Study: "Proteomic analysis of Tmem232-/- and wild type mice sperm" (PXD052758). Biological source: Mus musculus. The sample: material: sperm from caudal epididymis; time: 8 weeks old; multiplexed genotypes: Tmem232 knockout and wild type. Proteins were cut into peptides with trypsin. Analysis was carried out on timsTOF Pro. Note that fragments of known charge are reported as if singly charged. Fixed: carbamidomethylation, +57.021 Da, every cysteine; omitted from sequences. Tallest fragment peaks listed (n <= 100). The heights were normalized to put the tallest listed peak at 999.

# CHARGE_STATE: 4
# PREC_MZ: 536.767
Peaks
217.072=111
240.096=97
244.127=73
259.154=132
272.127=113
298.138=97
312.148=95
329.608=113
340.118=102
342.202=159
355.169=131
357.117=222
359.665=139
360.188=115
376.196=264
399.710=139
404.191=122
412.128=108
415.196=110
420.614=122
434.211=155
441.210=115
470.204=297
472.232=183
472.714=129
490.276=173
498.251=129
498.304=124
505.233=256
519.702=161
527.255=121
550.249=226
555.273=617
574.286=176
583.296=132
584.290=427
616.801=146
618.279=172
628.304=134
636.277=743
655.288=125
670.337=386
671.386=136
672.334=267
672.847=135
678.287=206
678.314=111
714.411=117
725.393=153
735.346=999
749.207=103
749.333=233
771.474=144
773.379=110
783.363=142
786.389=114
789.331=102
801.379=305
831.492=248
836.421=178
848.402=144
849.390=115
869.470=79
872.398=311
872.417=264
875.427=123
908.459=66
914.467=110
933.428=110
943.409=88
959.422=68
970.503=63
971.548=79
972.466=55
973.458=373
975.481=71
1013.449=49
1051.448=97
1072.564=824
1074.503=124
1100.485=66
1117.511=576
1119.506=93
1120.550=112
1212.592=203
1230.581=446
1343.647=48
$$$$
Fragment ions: y(4) at 376.196, y(5) at 505.233, y(6) at 636.277, y(7) at 735.346, y(8) at 872.398, y(9) at 973.458, y(11) at 1117.511, y(12) at 1230.581, y(13) at 1343.647, y(13)(2+) at 672.334, y(15)(2+) at 786.389, b(6) at 670.337, b(7) at 801.379, b(8) at 914.467, y(7)-17(2+) at 359.665, y(10)-17 at 1013.449, y(11)-17 at 1100.485, y(11)-18(2+) at 550.249, y(12)-18 at 1212.592, b(5)-18 at 555.273, b(7)-18 at 783.363, b(12)-17(2+) at 628.304, internal-DK at 244.127
Plausible peptides:
* TLDKDPMLLSGTHVMEGSGR, 99%
PTMs: none | Theoretical neutral mass: 2143.0402 Da | Share of listed intensity explained: 42% | Cleavages seen: 11 of 19 | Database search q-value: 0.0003 | Species: Mus musculus